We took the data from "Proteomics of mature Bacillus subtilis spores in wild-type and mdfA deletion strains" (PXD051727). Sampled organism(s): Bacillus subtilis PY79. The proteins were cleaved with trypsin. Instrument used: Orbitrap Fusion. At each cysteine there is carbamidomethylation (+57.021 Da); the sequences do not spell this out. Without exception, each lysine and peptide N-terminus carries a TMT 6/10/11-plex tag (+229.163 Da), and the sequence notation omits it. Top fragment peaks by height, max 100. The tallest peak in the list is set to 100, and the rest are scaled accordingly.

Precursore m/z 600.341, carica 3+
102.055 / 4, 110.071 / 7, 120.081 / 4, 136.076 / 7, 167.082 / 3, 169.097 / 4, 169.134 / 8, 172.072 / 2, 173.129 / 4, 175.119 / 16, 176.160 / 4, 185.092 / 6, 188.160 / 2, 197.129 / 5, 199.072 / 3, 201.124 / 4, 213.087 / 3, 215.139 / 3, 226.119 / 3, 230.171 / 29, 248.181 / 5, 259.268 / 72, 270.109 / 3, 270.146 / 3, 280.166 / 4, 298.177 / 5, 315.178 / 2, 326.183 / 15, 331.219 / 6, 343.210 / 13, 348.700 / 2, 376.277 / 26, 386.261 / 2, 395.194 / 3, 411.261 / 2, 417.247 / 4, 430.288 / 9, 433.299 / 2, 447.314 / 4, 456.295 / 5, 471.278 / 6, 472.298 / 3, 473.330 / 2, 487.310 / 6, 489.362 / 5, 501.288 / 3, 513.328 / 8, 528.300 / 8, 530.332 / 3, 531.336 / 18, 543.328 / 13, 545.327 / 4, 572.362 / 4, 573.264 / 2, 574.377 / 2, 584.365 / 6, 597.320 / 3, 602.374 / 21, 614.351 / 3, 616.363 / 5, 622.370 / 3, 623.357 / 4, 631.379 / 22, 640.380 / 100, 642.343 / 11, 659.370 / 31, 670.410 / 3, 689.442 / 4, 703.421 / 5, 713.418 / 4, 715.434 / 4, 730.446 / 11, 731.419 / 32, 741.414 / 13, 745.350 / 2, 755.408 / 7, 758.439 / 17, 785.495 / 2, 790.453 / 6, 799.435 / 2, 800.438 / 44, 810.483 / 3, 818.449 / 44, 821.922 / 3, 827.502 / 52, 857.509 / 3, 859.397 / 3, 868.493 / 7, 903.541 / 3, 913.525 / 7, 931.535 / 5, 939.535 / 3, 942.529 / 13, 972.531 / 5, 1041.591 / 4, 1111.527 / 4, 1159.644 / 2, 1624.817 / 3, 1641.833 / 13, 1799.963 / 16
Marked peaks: 175.119 = y1 +R, 343.210 = y3 +PA, 456.295 = y4 +L, 543.328 = y5 +S, 640.380 = y6 +P, 755.408 = y7 +D, 868.493 = y8 +L, 331.219 = b1 +T, 430.288 = b2 +V, 531.336 = b3 +T, 602.374 = b4 +A, 731.419 = b5 +E, 818.449 = b6 +S, 931.535 = b7 +I, 1159.644 = b9 +LD, 326.183 = y3-NH3, 622.370 = y6-H2O, 623.357 = y6-NH3, 513.328 = b3-H2O, 584.365 = b4-H2O, 800.438 = b6-H2O, 913.525 = b7-H2O, 574.377 = a4, 703.421 = a5, 790.453 = a6, 903.541 = a7, 167.082 = int PS-H2O, 169.097 = int PA, 173.129 = int VT-CO, 185.092 = int PS, 201.124 = int VT, 213.087 = int DP, 280.166 = int PSL-H2O, 298.177 = int PSL, 102.055 = immonium E, 230.171 = intact tag
Best match: TVTAESILDPSLPAR 0.65; else TVTAESLLDPSLPAR 0.30